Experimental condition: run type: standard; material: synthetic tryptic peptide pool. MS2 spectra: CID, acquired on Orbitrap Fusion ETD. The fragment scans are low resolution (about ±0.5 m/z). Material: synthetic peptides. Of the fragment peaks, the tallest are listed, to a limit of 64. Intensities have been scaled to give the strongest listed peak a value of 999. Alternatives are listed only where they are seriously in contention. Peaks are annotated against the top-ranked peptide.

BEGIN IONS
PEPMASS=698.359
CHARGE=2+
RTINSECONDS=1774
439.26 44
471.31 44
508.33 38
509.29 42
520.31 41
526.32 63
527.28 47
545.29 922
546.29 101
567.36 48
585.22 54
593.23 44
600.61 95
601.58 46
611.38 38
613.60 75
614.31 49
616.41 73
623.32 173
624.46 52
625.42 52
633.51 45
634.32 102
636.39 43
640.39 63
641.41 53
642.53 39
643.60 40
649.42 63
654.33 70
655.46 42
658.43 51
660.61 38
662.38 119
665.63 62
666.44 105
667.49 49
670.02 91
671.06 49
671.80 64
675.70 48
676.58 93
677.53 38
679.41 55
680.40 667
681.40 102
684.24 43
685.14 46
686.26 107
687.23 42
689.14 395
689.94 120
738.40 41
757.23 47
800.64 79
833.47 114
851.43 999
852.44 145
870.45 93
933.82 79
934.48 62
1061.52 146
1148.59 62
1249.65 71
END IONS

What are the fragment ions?
y5: 545.29
y6: 658.43
y8: 870.45
b4: 439.26
b5: 526.32
b6: 623.32
b7: 738.40
b8: 851.43
b10: 1061.52
b11: 1148.59
b12: 1249.65
y6-H2O: 640.39
b5-H2O: 508.33
b8-H2O: 833.47
precursor-H2O++: 689.14
y5 13C: 546.29
b6 13C: 624.46

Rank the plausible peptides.
ISHTSPDIPLSTQ
Assignment confidence: 99%

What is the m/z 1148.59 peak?
m/z 1148.59 is labelled b11, which refers to the first 11 residues (ISHTSPDIPLS), charge 1+.

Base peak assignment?
The ion observed at m/z 851.43 is b8. It represents the first 8 residues (ISHTSPDI), charge 1+.

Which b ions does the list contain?
b4, b5, b6, b7, b8, b10, b11 and b12.

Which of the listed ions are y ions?
y5, y6 and y8.